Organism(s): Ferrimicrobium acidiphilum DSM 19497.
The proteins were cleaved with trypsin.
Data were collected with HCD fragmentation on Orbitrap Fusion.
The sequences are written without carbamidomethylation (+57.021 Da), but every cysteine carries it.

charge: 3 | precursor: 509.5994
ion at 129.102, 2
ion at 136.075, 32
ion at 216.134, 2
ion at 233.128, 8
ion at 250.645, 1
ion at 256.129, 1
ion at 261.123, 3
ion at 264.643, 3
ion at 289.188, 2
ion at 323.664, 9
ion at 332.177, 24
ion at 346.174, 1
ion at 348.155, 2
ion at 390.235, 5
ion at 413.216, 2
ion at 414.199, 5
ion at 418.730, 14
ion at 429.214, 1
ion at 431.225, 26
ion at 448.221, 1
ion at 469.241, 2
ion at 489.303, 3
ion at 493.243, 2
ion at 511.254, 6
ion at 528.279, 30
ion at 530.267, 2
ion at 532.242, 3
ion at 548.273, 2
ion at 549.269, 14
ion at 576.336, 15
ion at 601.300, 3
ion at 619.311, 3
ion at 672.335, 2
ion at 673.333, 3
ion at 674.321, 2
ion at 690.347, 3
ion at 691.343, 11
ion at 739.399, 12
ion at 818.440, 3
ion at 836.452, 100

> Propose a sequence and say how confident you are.
SKTNPYPYSVTAAK
How sure: 99%

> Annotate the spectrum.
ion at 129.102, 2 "y1-H2O"
ion at 136.075, 32 "imm Y"
ion at 216.134, 2 "b2"
ion at 233.128, 8 "int. PY-CO"
ion at 250.645, 1 "n/a"
ion at 256.129, 1 "b5-NH3++"
ion at 261.123, 3 "int. PY"
ion at 264.643, 3 "b5++"
ion at 289.188, 2 "y3"
ion at 323.664, 9 "n/a"
ion at 332.177, 24 "n/a"
ion at 346.174, 1 "b6++"
ion at 348.155, 2 "int. PYS"
ion at 390.235, 5 "y4"
ion at 413.216, 2 "b4-H2O"
ion at 414.199, 5 "b4-NH3"
ion at 418.730, 14 "y8++"
ion at 429.214, 1 "n/a"
ion at 431.225, 26 "b4"
ion at 448.221, 1 "n/a"
ion at 469.241, 2 "n/a"
ion at 489.303, 3 "y5"
ion at 493.243, 2 "n/a"
ion at 511.254, 6 "b5-NH3"
ion at 528.279, 30 "b5"
ion at 530.267, 2 "n/a"
ion at 532.242, 3 "n/a"
ion at 548.273, 2 "int. PYSVT"
ion at 549.269, 14 "n/a"
ion at 576.336, 15 "y6"
ion at 601.300, 3 "n/a"
ion at 619.311, 3 "int. PYSVTA"
ion at 672.335, 2 "n/a"
ion at 673.333, 3 "b6-H2O"
ion at 674.321, 2 "b6-NH3"
ion at 690.347, 3 "n/a"
ion at 691.343, 11 "b6"
ion at 739.399, 12 "y7"
ion at 818.440, 3 "y8-H2O"
ion at 836.452, 100 "y8"

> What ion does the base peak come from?
At m/z 836.452: y8, corresponding to the last 8 residues (PYSVTAAK), charge 1+.

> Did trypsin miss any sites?
1; cleavage was missed after K2.

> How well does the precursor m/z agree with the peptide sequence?
Calculation gives m/z 509.5998, hence an error of -0.8 ppm.